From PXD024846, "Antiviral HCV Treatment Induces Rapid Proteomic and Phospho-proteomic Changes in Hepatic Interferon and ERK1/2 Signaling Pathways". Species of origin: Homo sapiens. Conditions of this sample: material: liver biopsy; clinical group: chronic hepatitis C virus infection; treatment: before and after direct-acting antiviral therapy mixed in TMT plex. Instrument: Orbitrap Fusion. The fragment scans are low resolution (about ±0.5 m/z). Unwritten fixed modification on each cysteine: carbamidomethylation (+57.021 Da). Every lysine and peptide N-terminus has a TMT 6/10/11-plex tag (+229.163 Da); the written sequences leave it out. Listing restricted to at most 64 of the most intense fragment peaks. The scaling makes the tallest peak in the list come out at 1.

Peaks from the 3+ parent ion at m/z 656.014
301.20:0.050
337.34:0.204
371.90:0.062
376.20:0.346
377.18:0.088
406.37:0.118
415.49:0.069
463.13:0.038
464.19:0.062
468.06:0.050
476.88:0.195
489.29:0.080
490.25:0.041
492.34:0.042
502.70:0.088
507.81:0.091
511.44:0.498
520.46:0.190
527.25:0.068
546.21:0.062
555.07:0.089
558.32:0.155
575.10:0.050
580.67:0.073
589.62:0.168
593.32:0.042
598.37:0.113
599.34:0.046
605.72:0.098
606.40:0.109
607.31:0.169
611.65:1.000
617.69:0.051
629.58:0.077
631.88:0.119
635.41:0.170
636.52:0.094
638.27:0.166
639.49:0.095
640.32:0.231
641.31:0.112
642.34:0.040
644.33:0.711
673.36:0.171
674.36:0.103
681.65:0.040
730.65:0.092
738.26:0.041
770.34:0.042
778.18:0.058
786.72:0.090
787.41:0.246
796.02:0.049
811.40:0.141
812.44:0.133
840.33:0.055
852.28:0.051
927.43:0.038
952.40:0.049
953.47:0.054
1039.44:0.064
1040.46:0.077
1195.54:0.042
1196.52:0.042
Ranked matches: {"APELPNTSSS(ph)PSLK": "more likely than not, 75%", "APELPNTSSSPS(ph)LK": "less likely, 15%", "APELPNTSS(ph)SPSLK": "less likely, 10%"}
Measured neutral mass: 1965.020 Da
Identified fragments (first sequence):
- 376.20: y1
- 489.29: y2
- 673.36: y4
- 337.34: y4^2
- 840.33: y5
- 927.43: y6
- 464.19: y6^2
- 507.81: y7^2
- 301.20: b1
- 527.25: b3
- 640.32: b4
- 952.40: b7
- 476.88: b7^2
- 1039.44: b8
- 520.46: b8^2
- 796.02: b13^2
- 371.90: y5-H3PO4^2
- 415.49: y6-H3PO4^2
- 606.40: y9-H2O^2
- 511.44: b8-H2O^2
- 1195.54: b10-H3PO4
- 598.37: b10-H3PO4^2
- 638.27: b10-H2O^2
- 786.72: b13-H2O^2
- 558.32: y8^2 or y3-H2O
- 377.18: y1 iso1
- 641.31: b4 iso1